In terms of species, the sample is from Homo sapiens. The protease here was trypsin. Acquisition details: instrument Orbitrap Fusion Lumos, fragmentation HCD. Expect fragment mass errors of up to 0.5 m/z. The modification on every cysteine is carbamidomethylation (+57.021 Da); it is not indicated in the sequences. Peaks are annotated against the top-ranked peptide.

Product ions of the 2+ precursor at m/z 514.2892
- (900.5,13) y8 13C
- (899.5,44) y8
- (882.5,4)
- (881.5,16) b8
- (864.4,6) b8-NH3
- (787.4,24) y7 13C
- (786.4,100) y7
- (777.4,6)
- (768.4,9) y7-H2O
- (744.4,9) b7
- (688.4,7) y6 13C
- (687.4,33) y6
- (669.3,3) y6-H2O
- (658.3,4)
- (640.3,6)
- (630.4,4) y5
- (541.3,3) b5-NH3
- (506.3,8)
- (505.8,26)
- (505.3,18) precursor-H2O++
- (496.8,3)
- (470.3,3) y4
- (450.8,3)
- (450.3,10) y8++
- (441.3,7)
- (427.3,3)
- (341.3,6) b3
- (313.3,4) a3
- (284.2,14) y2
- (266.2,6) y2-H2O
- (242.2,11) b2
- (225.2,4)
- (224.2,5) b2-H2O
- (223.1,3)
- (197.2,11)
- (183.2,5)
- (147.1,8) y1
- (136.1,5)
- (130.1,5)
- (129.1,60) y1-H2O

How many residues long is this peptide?
Residue count: 9.

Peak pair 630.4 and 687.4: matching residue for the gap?
The match is glycine (G): gap 57.0, residue mass 57.0.

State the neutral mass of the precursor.
Using (m/z − 1.00728) × 2, the mass is 1026.564 Da.

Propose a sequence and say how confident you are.
1) KIVGCSVHK - 0.99

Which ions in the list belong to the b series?
b2, b3, b7 and b8.